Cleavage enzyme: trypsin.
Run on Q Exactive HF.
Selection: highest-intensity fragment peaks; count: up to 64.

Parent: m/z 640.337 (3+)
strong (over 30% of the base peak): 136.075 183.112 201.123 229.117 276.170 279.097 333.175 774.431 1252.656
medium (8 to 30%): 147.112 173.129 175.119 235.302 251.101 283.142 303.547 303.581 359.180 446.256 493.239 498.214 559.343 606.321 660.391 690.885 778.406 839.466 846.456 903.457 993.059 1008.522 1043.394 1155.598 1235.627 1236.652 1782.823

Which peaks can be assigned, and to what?
147.11 y1 +K
333.18 y3 +GE
446.26 y4 +L
559.34 y5 +L
660.39 y6 +T
774.43 y7 +N
1008.52 y9 +SF
1155.60 y10 +F
1252.66 y11 +P
690.89 y12^2 +K
903.46 y15^2 +DYF
229.12 b2 +LD
1235.63 y11-NH3
201.12 a2
251.10 int. DY-CO
276.17 int. FK
279.10 int. DY
136.08 imm Y

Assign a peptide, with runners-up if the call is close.
LDYFKPFSFNTLLGEK (confidence 99%)